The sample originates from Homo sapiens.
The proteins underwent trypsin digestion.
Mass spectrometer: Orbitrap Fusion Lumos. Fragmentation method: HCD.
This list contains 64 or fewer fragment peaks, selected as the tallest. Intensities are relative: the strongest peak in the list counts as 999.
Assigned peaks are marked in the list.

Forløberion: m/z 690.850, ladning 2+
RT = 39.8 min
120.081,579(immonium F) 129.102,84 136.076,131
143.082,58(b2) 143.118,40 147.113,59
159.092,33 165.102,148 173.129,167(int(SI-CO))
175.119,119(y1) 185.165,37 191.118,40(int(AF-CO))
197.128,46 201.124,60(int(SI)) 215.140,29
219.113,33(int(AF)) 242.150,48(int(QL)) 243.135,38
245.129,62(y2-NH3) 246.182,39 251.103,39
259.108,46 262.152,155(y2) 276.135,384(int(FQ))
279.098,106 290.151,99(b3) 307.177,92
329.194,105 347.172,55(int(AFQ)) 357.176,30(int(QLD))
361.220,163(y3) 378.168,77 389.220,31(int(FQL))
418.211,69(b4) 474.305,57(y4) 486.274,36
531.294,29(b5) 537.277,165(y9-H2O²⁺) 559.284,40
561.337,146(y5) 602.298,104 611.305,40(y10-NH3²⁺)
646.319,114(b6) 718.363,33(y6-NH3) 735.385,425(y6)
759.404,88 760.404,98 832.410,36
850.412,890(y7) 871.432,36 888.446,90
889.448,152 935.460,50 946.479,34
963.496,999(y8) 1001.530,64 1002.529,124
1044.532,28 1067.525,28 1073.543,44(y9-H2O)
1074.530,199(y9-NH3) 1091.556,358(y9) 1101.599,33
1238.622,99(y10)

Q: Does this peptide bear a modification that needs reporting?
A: Yes. To be listed: propionamide on C7.

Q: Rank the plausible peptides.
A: AAFQLDC[Propionamide]SIVSR (fairly high, 90%)

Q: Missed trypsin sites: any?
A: None.

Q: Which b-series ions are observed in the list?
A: b2, b3, b4, b5 and b6.